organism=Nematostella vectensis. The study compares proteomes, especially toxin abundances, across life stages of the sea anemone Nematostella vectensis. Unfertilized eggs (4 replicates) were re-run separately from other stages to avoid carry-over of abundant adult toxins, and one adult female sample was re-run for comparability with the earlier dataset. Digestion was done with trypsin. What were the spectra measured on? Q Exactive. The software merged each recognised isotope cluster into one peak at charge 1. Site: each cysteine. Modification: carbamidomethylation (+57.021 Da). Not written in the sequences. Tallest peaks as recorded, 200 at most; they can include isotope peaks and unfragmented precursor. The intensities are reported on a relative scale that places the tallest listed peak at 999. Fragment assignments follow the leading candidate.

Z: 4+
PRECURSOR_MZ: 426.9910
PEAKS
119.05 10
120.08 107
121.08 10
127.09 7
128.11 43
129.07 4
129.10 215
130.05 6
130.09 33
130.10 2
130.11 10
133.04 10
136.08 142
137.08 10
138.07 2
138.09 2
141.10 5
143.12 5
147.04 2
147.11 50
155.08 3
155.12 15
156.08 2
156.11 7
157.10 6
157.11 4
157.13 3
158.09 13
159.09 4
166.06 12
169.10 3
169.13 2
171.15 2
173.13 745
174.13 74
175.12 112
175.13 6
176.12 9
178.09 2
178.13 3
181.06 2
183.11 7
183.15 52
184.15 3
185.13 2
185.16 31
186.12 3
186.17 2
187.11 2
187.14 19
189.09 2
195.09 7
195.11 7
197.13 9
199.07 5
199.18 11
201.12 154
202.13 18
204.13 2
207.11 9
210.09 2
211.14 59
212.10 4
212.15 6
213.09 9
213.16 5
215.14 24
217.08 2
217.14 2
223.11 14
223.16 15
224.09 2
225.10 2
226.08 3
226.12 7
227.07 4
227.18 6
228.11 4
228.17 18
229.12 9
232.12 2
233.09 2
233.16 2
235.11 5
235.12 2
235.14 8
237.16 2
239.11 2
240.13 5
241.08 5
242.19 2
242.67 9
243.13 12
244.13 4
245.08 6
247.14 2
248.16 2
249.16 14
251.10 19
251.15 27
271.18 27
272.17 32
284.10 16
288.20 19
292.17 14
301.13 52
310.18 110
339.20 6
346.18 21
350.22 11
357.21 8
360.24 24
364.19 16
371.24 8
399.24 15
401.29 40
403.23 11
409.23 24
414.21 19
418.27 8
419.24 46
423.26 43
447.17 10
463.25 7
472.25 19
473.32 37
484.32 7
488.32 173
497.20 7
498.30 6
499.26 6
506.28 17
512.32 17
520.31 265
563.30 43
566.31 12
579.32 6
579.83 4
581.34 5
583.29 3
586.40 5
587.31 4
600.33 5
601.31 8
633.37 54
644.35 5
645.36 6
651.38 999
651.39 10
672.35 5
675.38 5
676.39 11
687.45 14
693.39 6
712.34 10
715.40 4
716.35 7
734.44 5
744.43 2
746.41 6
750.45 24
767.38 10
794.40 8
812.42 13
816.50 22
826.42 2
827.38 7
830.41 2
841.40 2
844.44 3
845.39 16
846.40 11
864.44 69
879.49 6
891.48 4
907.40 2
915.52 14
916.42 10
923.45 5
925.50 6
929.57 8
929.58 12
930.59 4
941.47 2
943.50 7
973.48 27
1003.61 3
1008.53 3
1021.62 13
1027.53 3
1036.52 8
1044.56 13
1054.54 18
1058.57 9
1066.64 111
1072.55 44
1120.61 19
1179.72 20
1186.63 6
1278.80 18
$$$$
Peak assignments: 129.10: y1-H2O; 130.09: y1-NH3; 136.08: Imm-Y; 137.08: Imm-Y+i; 147.11: y1; 211.14: b2-NH3; 212.15: b2-NH3+i; 228.11: b4-NH3²⁺; 228.17: b2; 292.17: y2-H2O; 310.18: y2; 339.20: b3-H2O; 357.21: b3; 423.26: y3; 520.31: y4; 600.33: b5; 744.43: y6-H2O; 891.48: y7; 915.52: a8; 925.50: b8-H2O; 943.50: b8; 1044.56: a9; 1054.54: b9-H2O; 1072.55: b9
Call: VKEDKTLEEIPLYK
Reliability: confident, 99%
PTMs: none
Calculated mass: 1703.9346 Da
Precursor error: +0.2 ppm
Matched intensity: 21%
Cleavages seen: 10 of 13
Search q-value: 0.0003
Order taken from the database: V1-K2, D4-K5, T6-L7